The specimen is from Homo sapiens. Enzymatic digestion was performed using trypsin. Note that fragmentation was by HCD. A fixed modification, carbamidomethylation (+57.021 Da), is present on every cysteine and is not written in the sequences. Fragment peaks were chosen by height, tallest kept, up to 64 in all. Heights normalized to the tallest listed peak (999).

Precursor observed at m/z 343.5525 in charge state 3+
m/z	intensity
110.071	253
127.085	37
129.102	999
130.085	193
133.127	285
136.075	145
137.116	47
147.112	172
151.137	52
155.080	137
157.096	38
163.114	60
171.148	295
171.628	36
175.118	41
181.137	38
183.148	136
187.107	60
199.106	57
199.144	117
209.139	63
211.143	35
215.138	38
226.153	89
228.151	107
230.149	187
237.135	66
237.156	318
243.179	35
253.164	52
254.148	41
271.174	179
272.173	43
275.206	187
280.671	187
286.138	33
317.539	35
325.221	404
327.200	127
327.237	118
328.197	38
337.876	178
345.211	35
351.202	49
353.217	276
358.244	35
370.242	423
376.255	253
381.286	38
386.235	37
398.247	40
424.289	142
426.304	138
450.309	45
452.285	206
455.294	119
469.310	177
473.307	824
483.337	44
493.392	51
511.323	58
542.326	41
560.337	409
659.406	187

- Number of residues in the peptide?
  It contains 9 residues.

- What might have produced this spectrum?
  [+43.0058]-KVVVSPTKK (secure)

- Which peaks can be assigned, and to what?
  y1-H2O at 129.102, y4 at 473.307, b3 at 370.242, y5 at 560.337, y4^2 at 237.156, int(VV-CO) at 171.148, b3-NH3 at 353.217, y3 at 376.255, b4-NH3 at 452.285, y1-NH3 at 130.085, int(TK) at 230.149, y2 at 275.206, y5^2 at 280.671, y6 at 659.406, b2 at 271.174, precursor-NH3^3 at 337.876, b4 at 469.310, y1 at 147.112, b6^2 at 327.200, y4-H2O at 455.294, int(VV) at 199.144, y4-H2O^2 at 228.151, b4-H2O^2 at 226.153, int(VS) at 187.107, int(PT) at 199.106, b2-H2O at 253.164, y5-H2O at 542.326, b2-NH3 at 254.148, b2-H2O^2 at 127.085, a2 at 243.179, y3-H2O at 358.244, int(SPT) at 286.138

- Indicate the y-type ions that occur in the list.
  y1, y2, y3, y4, y5 and y6.

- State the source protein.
  Nucleolin (NCL, P19338), residues 63 to 71.

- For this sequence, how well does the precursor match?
  The calculated m/z comes out at 343.5536, for an error of -3.2 ppm.